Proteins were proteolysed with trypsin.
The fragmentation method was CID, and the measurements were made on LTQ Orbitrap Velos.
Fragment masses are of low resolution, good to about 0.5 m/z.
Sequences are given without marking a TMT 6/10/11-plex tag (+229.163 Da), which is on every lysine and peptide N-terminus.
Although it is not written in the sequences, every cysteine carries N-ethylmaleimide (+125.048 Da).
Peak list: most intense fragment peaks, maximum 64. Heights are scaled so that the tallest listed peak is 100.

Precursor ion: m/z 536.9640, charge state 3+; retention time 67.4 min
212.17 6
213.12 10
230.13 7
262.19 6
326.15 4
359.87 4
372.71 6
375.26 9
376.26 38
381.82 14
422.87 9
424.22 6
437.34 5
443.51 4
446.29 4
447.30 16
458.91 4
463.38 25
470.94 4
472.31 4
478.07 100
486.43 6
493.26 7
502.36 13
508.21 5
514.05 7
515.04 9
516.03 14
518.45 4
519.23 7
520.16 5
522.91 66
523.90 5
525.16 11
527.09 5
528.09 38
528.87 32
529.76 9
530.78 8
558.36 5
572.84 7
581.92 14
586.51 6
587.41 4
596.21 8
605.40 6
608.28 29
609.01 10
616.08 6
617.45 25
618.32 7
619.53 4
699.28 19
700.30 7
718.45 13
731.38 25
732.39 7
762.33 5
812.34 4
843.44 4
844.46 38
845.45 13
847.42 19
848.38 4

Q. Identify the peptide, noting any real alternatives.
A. {"VEFLECSAK": "confident"}

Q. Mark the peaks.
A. 376.26: y1, 381.82: y4++, 446.29: y5++, 447.30: y2, 581.92: b7++, 605.40: b3, 608.28: b8-H2O++, 617.45: b8++, 718.45: b4, 762.33: y4, 847.42: b5, 848.38: b5 iso1

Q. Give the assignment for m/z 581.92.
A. The ion observed at m/z 581.92 is b7++. It represents the first 7 residues (VEFLECS), charge 2+.

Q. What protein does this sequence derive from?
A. Signal recognition particle receptor subunit beta (Srprb, P47758), residues 239 to 247.

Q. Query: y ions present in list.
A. y1, y2, y4 and y5.

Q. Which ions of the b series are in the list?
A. b3, b4, b5, b7 and b8.